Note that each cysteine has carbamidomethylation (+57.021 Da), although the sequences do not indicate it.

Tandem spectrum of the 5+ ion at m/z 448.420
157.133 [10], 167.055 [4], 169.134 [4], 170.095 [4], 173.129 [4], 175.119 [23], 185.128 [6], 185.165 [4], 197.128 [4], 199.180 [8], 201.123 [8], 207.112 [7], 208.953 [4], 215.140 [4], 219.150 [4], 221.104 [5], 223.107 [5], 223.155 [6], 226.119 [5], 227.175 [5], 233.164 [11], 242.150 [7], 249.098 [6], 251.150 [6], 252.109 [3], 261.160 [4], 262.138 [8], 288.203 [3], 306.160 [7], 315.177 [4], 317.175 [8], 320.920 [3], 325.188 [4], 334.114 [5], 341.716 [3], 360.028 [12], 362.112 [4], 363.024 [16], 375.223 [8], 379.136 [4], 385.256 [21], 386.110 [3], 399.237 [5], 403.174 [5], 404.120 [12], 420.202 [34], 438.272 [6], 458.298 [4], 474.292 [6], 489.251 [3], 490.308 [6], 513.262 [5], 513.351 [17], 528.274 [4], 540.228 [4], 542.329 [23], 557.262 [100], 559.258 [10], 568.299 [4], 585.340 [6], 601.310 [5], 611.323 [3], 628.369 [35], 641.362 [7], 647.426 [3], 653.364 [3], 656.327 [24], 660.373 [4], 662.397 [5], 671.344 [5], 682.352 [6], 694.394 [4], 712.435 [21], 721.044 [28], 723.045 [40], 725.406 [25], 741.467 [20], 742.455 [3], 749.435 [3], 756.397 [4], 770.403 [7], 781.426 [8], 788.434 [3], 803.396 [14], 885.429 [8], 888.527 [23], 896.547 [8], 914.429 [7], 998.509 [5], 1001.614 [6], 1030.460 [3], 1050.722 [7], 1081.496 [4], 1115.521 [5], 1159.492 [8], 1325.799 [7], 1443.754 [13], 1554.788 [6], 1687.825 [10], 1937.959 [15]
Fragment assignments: 175.119 (y1 +R), 306.160 (y2 +M), 420.202 (y3 +N), 557.262 (y4 +H), 656.327 (y5 +V), 803.396 (y6 +F), 1443.754 (y11), 1687.825 (y13 +DE), 1937.959 (y15 +HL), 403.174 (y3-NH3), 914.429 (y7-H2O), 1554.788 (y12-H2O), 399.237 (internal-EIR), 528.274 (internal-EIRE)
Proposed sequence: NGEHLDEIREIEFVHNMR (prob. 99%)
Modifications: none | Theoretical neutral mass: 2237.0647 Da | Intensity explained: 28% | Backbone bonds with an ion: 9 of 17 | Protein: EF-hand domain-containing protein (A0A5K4FCA5) | Protein positions: 268-285 | Protein's organism: Schistosoma mansoni | Measured neutral mass: 2237.064 Da

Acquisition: The sample is from Schistosoma mansoni. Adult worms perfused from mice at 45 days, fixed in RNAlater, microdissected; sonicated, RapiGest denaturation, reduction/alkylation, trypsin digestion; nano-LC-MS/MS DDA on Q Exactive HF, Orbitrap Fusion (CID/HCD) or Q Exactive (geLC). Experimental condition: material: male posterior third (back end); time: adult, 45 days after mouse infection; sex: male. The peptides come from proteins digested with trypsin.